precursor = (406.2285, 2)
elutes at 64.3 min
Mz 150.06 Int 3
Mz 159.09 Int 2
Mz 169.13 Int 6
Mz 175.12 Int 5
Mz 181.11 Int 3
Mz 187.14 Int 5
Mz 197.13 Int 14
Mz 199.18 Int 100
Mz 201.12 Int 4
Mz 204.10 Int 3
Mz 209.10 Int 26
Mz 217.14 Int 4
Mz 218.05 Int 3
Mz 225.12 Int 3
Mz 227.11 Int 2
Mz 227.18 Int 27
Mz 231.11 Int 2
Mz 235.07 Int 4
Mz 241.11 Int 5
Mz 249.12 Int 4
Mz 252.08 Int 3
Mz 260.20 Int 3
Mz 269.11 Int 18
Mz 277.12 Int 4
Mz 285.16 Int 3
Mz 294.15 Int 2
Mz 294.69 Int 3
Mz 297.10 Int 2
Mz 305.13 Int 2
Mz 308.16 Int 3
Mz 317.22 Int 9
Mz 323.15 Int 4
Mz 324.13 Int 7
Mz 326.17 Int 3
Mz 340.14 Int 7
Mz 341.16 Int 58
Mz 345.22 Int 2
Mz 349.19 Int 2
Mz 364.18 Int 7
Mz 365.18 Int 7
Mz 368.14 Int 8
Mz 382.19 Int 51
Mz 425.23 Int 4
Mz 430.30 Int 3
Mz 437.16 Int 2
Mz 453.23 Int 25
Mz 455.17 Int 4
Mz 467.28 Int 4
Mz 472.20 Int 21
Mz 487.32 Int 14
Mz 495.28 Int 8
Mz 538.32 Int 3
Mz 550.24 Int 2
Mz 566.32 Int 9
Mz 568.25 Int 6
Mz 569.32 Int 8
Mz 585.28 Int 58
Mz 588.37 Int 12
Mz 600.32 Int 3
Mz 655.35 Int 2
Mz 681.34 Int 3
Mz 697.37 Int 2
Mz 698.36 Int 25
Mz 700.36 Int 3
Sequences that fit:
1) LLLMHAN: 0.99
PTMs: none | Calculated mass: 810.4422 Da | Matched intensity: 70% | Cleavages seen: 5 of 6 | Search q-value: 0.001 | From protein: Elongation factor G (fusA, O66428) | Organism: Aquifex aeolicus | Termini: one end was not made by the enzyme
Marked peaks: int. HA-CO (181.11); a2 (199.18); y2 (204.10); int. HA (209.10); b2 (227.18); int. MH-CO (241.11); int. MH (269.11); y3-H2O (323.15); y3-NH3 (324.13); int. MHA (340.14); y3 (341.16); int. LMH (382.19); int. LMHA (453.23); y4-NH3 (455.17); y4 (472.20); int. LLMH (495.28); y5-NH3 (568.25); y5 (585.28); y6-NH3 (681.34); y6 (698.36)

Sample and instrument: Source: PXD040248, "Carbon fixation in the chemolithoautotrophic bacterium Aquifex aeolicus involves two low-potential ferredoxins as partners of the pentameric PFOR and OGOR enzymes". Sample organism: Aquifex aeolicus. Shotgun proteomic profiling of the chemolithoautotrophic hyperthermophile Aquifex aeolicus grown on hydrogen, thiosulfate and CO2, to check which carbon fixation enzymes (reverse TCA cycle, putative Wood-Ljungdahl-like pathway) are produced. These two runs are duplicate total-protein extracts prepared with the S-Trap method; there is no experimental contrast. Conditions of this sample: strain: VF5; material: cells; medium: SME mineral medium with thiosulfate under H2/CO2; time: late exponential phase; extract: total protein extract (5% SDS), S-Trap digestion. The digestion used trypsin. Acquisition: HCD on Q Exactive.